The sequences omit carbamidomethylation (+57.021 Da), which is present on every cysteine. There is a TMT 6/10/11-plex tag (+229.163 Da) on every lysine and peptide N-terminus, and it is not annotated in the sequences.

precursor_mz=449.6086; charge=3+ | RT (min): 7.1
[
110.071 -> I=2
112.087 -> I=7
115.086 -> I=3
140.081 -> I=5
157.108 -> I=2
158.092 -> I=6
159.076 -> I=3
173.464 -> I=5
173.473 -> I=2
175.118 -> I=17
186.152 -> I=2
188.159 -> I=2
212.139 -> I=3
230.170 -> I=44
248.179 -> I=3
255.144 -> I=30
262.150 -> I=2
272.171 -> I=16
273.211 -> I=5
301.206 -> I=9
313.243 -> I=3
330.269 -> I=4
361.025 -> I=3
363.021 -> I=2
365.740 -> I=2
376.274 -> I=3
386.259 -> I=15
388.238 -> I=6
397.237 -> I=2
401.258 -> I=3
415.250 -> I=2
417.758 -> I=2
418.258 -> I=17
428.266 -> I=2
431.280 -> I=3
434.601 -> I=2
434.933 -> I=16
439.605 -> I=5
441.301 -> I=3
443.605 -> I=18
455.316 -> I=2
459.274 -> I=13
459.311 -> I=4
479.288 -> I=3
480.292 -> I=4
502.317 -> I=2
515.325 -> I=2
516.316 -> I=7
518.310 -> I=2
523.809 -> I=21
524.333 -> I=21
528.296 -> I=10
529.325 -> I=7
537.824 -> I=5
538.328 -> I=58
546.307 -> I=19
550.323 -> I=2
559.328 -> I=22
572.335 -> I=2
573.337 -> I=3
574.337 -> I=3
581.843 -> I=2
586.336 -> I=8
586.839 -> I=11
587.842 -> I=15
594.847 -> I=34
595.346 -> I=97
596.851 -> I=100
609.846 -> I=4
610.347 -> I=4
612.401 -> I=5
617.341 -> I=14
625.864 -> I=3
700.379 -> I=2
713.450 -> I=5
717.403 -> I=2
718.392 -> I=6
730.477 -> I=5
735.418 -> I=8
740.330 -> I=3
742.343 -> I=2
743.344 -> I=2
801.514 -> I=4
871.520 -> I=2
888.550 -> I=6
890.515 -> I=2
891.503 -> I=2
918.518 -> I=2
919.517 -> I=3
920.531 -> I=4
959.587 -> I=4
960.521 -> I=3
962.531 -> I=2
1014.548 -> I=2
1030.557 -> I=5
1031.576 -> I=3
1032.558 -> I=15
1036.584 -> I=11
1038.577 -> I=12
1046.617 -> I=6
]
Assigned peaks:
y1	175.118
y2	272.171
y4	730.477
y4++	365.740
y5	801.514
y5++	401.258
y6	888.550
y7	959.587
y7++	480.292
y8	1046.617
y8++	523.809
b1	301.206
b2	388.238
b3	459.274
b4	546.307
b5	617.341
b6	718.392
b7++	538.328
y1-H2O	157.108
y1-NH3	158.092
y2-NH3	255.144
y3-NH3	612.401
y4-NH3	713.450
y6-NH3	871.520
b4-H2O	528.296
b6-H2O	700.379
b7-H2O++	529.325
a1	273.211
a3	431.280
a4	518.310
precursor-H2O+++	443.605
Imm-R-NH3	112.087
tag ion	230.170
Leading candidate: ASASATKPR, 0.99
Calculated mass: 1345.8083 Da
Bonds covered: 8 of 8
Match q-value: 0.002
Protein match: Ornithine carbamoyltransferase, mitochondrial (CTHT_0008700, G0S045)
Position in protein: 22-30
Precursor neutral mass: 1345.804 Da

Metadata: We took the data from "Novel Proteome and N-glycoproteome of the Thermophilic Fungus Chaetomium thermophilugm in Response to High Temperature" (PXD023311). Sample species: Thermochaetoides thermophila. Sample details: strain: CGMCC 3.17990; material: mycelium; medium: CCM medium; time: 3 days growth; temperature: 30, 50 and 55 °C mixed in one TMT set; fraction: 7. Enzyme: trypsin. Tandem mass spectra were obtained on Q Exactive Plus by means of HCD fragmentation.